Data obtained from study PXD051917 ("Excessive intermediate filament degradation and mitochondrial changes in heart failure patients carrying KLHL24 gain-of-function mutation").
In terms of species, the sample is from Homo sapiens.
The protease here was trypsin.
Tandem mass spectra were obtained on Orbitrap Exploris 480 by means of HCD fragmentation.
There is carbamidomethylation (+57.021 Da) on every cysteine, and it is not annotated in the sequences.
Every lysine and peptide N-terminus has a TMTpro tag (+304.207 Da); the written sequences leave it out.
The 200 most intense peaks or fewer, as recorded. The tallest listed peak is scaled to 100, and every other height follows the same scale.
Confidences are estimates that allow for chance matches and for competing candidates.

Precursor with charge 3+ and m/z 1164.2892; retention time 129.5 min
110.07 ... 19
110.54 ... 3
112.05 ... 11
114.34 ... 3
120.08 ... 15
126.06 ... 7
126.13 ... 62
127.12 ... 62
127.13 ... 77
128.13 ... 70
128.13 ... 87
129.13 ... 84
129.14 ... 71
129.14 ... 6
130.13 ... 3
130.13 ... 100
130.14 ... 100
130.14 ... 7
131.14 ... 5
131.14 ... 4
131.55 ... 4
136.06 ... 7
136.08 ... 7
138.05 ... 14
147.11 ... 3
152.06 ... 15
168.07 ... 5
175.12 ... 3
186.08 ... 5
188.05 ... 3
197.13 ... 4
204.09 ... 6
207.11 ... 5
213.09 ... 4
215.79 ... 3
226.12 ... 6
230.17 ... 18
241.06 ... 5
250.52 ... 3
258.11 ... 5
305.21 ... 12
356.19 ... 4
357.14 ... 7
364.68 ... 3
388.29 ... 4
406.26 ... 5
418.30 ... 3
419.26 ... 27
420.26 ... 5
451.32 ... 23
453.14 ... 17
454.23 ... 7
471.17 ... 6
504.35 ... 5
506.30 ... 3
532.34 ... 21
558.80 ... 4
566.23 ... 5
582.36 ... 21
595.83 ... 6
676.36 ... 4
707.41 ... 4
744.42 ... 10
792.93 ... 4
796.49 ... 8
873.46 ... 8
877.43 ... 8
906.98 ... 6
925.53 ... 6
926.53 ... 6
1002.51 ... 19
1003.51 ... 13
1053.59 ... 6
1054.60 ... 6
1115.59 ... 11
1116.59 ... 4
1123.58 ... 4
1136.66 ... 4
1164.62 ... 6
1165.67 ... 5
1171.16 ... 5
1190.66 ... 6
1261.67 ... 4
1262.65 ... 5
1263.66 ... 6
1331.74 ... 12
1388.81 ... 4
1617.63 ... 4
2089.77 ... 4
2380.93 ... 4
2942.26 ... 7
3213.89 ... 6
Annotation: y1 +K = 451.32; y2 +M = 582.36; y4 +TI = 796.49; y5 +E = 925.53; y6 +Q = 1053.59; y7 +H = 1190.66; y7^2 = 595.83; b1 +N = 419.26; b2 +L = 532.34; b4 +PD = 744.42; b5 +E = 873.46; b6 +E = 1002.51; b7 +I = 1115.59; b8 +F = 1262.65; a2 = 504.35; internal-PD = 213.09; internal-QE = 258.11; internal-QLN = 356.19; internal-PDEE = 471.17; Imm-H = 110.07; Imm-F = 120.08; tag ion = 305.21; reporter ion = 126.13; reporter ion = 127.12; reporter ion = 127.13; reporter ion = 128.13; reporter ion = 128.13; reporter ion = 129.13; reporter ion = 129.14; reporter ion = 129.14; reporter ion = 130.13; reporter ion = 130.13; reporter ion = 130.14; reporter ion = 130.14; reporter ion = 131.14; reporter ion = 131.14; b1 iso1 = 420.26; y5 iso1 = 926.53; b6 iso1 = 1003.51; y6 iso1 = 1054.60; b7 iso1 = 1116.59; b8 iso1 = 1263.66
Interpretation: NLPDEEIFQQLNQLNSLHQETIMK
Confidence in the match: 99%
Modifications: only the fixed ones | Elemental formula: C141[13C]14H250N36[15N]4O48S | Calculated monoisotopic mass: 3489.8423 Da | Precursor mass error: +1.0 ppm | Explained intensity: 78% | Bonds covered: 13 of 23 | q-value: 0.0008 | Source protein: COMM domain-containing protein 8 (COMMD8, Q9NX08) | Position in protein: 69-92 | Taxon: Homo sapiens | Precursor neutral mass: 3489.846 Da